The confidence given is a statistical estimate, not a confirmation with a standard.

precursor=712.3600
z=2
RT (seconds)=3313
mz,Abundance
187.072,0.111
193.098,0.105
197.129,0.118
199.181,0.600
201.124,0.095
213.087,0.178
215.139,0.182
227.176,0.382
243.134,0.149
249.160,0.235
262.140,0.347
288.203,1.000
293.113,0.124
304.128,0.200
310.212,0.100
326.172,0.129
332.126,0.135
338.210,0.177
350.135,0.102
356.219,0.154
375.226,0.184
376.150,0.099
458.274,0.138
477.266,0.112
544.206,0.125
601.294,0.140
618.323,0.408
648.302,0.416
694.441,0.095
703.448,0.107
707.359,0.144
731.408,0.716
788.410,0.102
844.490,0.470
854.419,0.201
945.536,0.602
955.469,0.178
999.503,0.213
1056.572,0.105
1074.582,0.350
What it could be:
  EGYETLLNTDLR (firm)
Monoisotopic mass: 1422.6991 Da
Error: +4.5 ppm
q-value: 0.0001
Measured neutral mass: 1422.705 Da
Ions assigned:
187.072: b(2)
197.129: int TL-H2O
199.181: int LL-CO
215.139: int TL
227.176: int LL
288.203: y(2)
293.113: int YE
332.126: b(3)-H2O
350.135: b(3)
601.294: y(5)-NH3
618.323: y(5)
731.408: y(6)
844.490: y(7)
945.536: y(8)
1056.572: y(9)-H2O
1074.582: y(9)

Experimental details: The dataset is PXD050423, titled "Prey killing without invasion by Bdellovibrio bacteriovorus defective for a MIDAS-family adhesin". Sample conditions: organism: Escherichia coli prey with Bdellovibrio bacteriovorus predator; strain: B. bacteriovorus HD100 Δbd0875 on E. coli S17-1; material: empty bdelloplasts enriched by Percoll gradient; genotype: predator deletion of bd0875 (MIDAS adhesin). Proteins were cut into peptides with trypsin. Mass spectrometer Q Exactive, fragmentation HCD.